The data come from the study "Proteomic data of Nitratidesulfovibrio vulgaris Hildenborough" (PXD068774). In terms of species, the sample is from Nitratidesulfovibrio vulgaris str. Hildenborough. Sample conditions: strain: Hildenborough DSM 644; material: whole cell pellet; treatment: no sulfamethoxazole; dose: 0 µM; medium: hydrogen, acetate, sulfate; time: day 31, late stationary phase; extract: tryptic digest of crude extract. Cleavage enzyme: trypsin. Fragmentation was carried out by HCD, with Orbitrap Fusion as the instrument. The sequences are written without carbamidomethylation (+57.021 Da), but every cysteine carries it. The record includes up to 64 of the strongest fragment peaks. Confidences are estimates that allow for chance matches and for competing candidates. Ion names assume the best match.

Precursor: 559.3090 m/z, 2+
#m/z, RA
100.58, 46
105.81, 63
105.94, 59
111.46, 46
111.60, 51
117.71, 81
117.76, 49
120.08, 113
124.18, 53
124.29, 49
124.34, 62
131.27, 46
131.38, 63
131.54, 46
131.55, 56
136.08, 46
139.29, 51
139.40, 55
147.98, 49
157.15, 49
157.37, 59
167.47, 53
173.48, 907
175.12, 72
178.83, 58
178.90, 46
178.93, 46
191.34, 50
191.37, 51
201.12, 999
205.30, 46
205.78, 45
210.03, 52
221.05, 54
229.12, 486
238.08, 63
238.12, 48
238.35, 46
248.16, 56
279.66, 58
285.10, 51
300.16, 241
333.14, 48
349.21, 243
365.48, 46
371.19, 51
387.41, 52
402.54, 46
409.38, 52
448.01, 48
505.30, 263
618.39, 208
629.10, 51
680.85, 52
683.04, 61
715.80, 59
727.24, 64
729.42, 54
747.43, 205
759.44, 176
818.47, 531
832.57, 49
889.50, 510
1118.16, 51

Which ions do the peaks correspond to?
y2 at 248.16, y3 at 349.21, y5 at 505.30, y6 at 618.39, y7 at 747.43, y8 at 818.47, y9 at 889.50, b2 at 229.12, b3 at 300.16, b4 at 371.19, y7-H2O at 729.42, a2 at 201.12

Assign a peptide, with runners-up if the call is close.
1) DLAAELGVTTK (99%)

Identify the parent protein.
Translation initiation factor IF-2 (infB, Q72ER1), residues 10 to 20.

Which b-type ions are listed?
b2, b3 and b4.

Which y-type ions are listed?
y2, y3, y5, y6, y7, y8 and y9.

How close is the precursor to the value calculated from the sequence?
With a calculated m/z of 559.3086, the error comes to +0.7 ppm.